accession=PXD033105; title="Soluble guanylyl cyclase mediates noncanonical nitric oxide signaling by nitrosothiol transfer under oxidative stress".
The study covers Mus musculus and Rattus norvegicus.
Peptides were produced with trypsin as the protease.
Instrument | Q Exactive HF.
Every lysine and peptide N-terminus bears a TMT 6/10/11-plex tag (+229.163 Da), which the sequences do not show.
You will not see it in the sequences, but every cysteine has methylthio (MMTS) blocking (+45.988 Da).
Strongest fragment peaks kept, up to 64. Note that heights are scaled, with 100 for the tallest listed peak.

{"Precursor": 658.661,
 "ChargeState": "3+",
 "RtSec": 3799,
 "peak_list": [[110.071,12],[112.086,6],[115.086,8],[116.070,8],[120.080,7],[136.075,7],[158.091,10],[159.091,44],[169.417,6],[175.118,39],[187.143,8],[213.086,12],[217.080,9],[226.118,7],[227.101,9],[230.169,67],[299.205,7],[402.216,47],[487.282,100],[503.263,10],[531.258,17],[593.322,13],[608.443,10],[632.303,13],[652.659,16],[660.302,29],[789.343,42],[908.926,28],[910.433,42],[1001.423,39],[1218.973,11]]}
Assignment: GDEEEPDSAPEKGR
Confidence: probable, 90%
Alternative assignments: n/a
PTMs: only the fixed ones
Chemical formula: C76[13C]8H134N20[15N]2O32
Intensity explained: 69%
From protein: PRKC apoptosis WT1 regulator protein (Pawr, Q62627)
Assignments:
112.086 Imm-R-NH3
158.091 y1-NH3+
175.118 y1+
213.086 int. PD
227.101 int. EP
230.169 intact tag
402.216 b2+
487.282 y7++
503.263 a3+
531.258 b3+
593.322 y9++
632.303 a4+
652.659 p-H2O+++
660.302 b4+
789.343 b5+
1001.423 b7+